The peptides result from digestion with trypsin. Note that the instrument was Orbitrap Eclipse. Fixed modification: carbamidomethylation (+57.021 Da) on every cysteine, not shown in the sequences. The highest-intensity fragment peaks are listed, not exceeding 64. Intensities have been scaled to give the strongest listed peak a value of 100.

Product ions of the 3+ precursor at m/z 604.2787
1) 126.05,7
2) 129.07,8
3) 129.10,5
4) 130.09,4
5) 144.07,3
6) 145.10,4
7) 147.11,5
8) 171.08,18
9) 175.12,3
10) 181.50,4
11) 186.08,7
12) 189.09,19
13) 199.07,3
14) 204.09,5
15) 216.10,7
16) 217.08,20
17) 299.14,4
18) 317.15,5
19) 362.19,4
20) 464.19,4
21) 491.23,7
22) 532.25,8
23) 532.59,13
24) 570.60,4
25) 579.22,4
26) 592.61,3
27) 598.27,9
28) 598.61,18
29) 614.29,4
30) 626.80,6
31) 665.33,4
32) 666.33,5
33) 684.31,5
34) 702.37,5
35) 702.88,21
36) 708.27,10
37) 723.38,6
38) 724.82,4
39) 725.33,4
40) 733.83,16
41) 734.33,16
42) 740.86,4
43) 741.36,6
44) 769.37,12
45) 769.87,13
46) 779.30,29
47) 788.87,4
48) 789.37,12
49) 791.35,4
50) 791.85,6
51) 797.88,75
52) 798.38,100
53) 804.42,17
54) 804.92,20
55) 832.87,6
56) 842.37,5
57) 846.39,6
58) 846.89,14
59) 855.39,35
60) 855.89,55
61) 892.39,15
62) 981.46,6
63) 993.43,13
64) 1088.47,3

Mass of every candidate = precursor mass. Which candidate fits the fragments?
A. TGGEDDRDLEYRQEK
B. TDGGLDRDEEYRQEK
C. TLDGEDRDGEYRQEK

B
Tally of matched b and y ions: 9 for A, 14 for B and 6 for C.

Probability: 99%
Fragment annotation: 798.38 (y13^2 isotope), 797.88 (y13^2), 855.89 (y14^2 isotope), 855.39 (y14^2), 217.08 (b2), 189.09 (a2), 598.61 (prec-NH3^3), 846.89 (y14-NH3^2), 769.87 (y12^2 isotope), 532.59 (y13^3 isotope), 789.37 (y13-NH3^2), 769.37 (y12^2), 598.27 (prec-H2O^3), 532.25 (y13^3), 491.23 (y7^2), 723.38 (y5), 846.39 (y14-H2O^2), 741.36 (y11^2 isotope), 626.80 (y9^2), 981.46 (y7), 832.87 (b14^2), 147.11 (y1), 129.10 (y1-H2O), 684.31 (y10^2), 788.87 (y13-H2O^2), 362.19 (y5^2), 740.86 (y11^2), 570.60 (y14^3), 130.09 (y1-NH3), 1088.47 (b10), 199.07 (b2-H2O)
Probable co-eluting peptide: TNTLAEDCER/2 at m/z 604.76, with 175.12 (y1), 216.10 (b2), 317.15 (b3), 464.19 (y3), 579.22 (y4), 708.27 (y5), 779.30 (y6), 892.39 (y7), 993.43 (y8)